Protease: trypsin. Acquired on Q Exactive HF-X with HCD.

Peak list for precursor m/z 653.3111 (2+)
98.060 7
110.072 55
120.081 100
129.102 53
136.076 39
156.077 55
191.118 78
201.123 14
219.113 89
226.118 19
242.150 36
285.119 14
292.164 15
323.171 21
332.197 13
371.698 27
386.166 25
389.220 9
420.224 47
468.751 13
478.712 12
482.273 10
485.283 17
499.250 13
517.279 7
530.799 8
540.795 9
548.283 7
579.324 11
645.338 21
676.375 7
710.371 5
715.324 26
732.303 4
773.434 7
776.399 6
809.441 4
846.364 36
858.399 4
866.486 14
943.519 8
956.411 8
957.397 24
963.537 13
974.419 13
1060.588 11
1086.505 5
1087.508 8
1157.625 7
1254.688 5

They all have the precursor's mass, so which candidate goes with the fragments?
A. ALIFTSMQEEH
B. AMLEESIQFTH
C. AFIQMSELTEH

The answer is AFIQMSELTEH, option C.

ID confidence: 0.99
Labelled peaks:
110.072  immonium H
120.081  immonium F
156.077  y1
191.118  a2
219.113  b2
242.150  int. IQ
285.119  y2
332.197  b3
386.166  y3
389.220  int. FIQ
478.712  y8-18(2+)
499.250  y4
715.324  y6
846.364  y7
956.411  y8-18
957.397  y8-17
974.419  y8
1087.508  y9